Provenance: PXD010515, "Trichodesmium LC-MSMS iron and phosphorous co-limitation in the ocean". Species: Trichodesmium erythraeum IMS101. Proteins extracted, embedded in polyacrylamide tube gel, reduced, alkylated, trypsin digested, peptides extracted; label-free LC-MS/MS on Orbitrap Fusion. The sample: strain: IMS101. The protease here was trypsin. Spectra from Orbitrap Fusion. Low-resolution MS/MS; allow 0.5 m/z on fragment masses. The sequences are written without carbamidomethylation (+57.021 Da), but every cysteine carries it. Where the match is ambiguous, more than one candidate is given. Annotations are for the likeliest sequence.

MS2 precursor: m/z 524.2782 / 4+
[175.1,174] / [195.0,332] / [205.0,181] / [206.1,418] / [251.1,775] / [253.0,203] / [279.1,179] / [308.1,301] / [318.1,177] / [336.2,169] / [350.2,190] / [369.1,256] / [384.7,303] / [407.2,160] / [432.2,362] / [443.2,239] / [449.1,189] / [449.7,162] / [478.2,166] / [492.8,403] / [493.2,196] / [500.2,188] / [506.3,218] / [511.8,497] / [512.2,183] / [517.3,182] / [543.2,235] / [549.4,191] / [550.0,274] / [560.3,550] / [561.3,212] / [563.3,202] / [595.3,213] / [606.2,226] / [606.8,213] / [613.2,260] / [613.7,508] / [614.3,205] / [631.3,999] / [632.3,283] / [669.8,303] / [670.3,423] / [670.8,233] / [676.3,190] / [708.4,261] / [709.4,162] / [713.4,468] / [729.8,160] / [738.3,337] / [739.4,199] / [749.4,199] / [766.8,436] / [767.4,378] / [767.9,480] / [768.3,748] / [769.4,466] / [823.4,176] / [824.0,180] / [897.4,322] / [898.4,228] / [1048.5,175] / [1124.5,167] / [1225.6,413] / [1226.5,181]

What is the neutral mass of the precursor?
2093.084 Da, i.e. (m/z − 1.00728) × 4.

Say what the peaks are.
  175.1 y1
  432.2 y4
  560.3 y5
  631.3 y6
  768.3 y7
  384.7 y7^2+
  897.4 y8
  1124.5 y10
  563.3 y10^2+
  1225.6 y11
  613.7 y11^2+
  670.3 y12^2+
  738.3 y13^2+
  492.8 y13^3+
  766.8 y14^2+
  511.8 y14^3+
  606.2 y17^3+
  279.1 b2
  336.2 b3
  449.1 b4
  767.9 b14^2+
  318.1 b3-H2O
  251.1 a2
  308.1 a3
  543.2 y5-NH3 or b10^2+
  561.3 y5 iso1
  632.3 y6 iso1
  769.4 y7 iso1
  898.4 y8 iso1
  1226.5 y11 iso1

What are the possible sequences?
MFGLIGHLTNLEHAQSVAR
Match confidence: very strong
Runners-up: none

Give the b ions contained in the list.
b2, b3, b4 and b14.

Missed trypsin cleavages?
There are none.

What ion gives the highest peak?
Peak at m/z 631.3, assigned y6: the last 6 residues (AQSVAR), charge 1+.

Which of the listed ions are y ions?
y1, y4, y5, y6, y7, y8, y10, y11, y12, y13, y14 and y17.